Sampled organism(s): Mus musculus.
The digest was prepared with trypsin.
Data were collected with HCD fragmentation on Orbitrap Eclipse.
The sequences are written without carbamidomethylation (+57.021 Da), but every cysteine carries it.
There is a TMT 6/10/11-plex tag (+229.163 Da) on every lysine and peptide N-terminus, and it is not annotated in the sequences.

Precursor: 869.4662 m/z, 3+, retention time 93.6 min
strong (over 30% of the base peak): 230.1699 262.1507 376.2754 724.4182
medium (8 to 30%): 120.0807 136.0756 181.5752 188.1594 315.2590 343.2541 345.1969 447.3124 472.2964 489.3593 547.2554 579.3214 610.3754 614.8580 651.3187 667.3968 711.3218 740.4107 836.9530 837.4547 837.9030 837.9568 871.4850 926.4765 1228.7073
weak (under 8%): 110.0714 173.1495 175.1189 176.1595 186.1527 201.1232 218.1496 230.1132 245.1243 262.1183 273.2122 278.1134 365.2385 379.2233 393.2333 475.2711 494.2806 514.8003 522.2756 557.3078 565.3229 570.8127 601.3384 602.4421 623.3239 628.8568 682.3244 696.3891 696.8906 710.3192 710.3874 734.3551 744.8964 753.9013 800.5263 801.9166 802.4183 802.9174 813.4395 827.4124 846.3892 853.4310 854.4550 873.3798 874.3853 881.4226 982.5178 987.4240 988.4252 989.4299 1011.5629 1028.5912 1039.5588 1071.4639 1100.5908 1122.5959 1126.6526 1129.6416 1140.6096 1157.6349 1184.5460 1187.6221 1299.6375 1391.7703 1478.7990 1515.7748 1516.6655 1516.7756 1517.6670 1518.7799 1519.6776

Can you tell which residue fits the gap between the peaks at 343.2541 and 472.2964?
The observed gap, 129.0423, agrees with the residue mass of glutamate (E), 129.0426.

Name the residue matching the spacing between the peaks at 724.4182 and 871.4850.
Observed 147.0668, residue mass 147.0684, matched to phenylalanine (F).

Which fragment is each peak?
y1 (376.2754), y2 (447.3124), y3 (610.3754), y4 (667.3968), y5 (724.4182), y6 (871.4850), y8 (1100.5908), y9 (1187.6221), b1 (343.2541), b2 (472.2964), b3 (601.3384), b4++ (379.2233), b8 (1157.6349), b8++ (579.3214), b9++ (628.8568), b10++ (710.3874), b11++ (753.9013), y6-NH3 (854.4550), y7-NH3 (982.5178), b4-NH3 (740.4107), b6-NH3 (926.4765), b7-NH3 (1039.5588), b8-NH3 (1140.6096), b8-NH3++ (570.8127), b11-H2O++ (744.8964), a1 (315.2590), a8 (1129.6416), internal-FGG (262.1183), internal-GGY (278.1134), immonium F (120.0807), immonium Y (136.0756), intact tag (230.1699)

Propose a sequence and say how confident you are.
IEEREGITVYSTQFGGYAK
How sure: 99%

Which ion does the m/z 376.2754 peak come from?
Peak m/z 376.2754 -> y1: the last residue (K), charge 1+.